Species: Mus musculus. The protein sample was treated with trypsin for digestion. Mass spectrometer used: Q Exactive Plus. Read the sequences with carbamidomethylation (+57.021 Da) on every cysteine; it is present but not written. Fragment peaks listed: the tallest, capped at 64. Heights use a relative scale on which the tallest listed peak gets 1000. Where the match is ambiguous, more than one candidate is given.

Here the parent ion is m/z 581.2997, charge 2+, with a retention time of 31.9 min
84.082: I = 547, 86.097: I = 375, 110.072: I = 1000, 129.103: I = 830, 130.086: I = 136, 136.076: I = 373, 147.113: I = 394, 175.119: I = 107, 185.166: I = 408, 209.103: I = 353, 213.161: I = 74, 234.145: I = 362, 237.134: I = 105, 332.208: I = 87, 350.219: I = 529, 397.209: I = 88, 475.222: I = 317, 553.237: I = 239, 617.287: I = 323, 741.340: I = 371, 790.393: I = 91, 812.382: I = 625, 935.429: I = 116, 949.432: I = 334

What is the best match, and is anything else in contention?
LVHASEQYSK
ID confidence: 0.99
Also possible: none in contention

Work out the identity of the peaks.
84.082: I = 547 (imm(K-17)), 86.097: I = 375 (imm(L/I)), 110.072: I = 1000 (imm(H)), 129.103: I = 830 (y1-18), 130.086: I = 136 (y1-17), 136.076: I = 373 (imm(Y)), 147.113: I = 394 (y1), 175.119: I = 107 (none), 185.166: I = 408 (a2), 209.103: I = 353 (internal HA), 213.161: I = 74 (b2), 234.145: I = 362 (y2), 237.134: I = 105 (internal VH), 332.208: I = 87 (b3-18), 350.219: I = 529 (b3), 397.209: I = 88 (y3), 475.222: I = 317 (y8^2), 553.237: I = 239 (none), 617.287: I = 323 (none), 741.340: I = 371 (y6), 790.393: I = 91 (none), 812.382: I = 625 (y7), 935.429: I = 116 (none), 949.432: I = 334 (y8)

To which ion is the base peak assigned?
m/z 110.072 represents imm(H), namely the immonium ion of histidine.